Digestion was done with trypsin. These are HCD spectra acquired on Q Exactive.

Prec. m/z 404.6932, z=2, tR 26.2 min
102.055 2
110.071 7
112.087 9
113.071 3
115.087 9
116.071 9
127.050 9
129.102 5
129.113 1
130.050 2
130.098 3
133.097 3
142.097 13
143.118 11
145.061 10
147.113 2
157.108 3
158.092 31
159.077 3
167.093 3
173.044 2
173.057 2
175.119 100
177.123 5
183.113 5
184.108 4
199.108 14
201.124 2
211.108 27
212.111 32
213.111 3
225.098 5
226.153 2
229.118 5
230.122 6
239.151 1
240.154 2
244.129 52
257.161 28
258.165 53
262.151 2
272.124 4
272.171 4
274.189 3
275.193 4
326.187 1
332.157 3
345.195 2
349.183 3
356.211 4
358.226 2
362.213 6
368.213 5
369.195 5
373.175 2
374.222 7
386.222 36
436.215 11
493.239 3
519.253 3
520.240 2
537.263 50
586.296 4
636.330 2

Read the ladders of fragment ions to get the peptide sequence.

Neutral mass 807.372 Da (precursor m/z 404.6932, 2+).

y ions, from the C-terminus, starting at water plus a proton (19.018):
y1 175.119: +156.101 = R
y2 262.151: +87.032 = S
y3 349.183: +87.032 = S
y4 436.215: +87.032 = S
y5 537.263: +101.048 = T
y6 636.330: +99.067 = V
Final y -> MH+: 172.05 = D with the terminal +57.02

b-ion series, N-terminus onward, starting at 1.007 (a proton):
b1 173.057: +172.050 = D with the terminal +57.02
b2 272.124: +99.067 = V
b3 373.175: +101.051 = T

The peptide assignment is [Carbamidomethyl]-DVTSSSR, for which the calculated mass is 807.372 Da.

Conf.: good, 85%
Ion assignments: 175.12 is y1, 244.13 is a2, 537.26 is y5, 158.09 is y1-NH3, 436.22 is y4, 145.06 is a1, 112.09 is immonium R-NH3, 183.11 is internal-VT-H2O, 272.12 is b2, 157.11 is y1-H2O, 519.25 is y5-H2O, 349.18 is y3, 332.16 is y3-NH3, 173.06 is b1, 520.24 is y5-NH3, 201.12 is internal-VT, 262.15 is y2, 373.18 is b3, 636.33 is y6, 129.11 is immonium R